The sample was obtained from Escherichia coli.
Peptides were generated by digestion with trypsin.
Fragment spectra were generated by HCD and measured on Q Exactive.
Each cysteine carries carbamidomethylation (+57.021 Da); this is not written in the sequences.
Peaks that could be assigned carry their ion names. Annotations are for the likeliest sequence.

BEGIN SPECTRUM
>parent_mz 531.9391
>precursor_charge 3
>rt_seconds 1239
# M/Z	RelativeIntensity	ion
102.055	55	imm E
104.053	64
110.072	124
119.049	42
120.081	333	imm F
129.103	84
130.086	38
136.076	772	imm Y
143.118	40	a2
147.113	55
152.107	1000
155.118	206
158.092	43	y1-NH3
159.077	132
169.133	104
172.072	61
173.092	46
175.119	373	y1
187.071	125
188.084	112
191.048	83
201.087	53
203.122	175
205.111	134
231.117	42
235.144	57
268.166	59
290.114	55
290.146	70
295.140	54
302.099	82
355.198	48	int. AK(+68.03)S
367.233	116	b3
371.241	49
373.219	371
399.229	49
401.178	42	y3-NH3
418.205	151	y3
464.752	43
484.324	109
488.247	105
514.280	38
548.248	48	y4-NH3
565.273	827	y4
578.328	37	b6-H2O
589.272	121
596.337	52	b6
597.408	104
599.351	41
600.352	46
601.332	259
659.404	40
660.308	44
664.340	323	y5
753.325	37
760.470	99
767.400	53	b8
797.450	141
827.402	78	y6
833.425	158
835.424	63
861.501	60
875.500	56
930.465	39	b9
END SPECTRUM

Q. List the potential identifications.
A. VAK(+68.03)SAAGNYVFNER - 99%

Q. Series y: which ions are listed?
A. y1, y3, y4, y5 and y6.

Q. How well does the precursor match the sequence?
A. With a calculated m/z of 531.9388, the error comes to +0.5 ppm.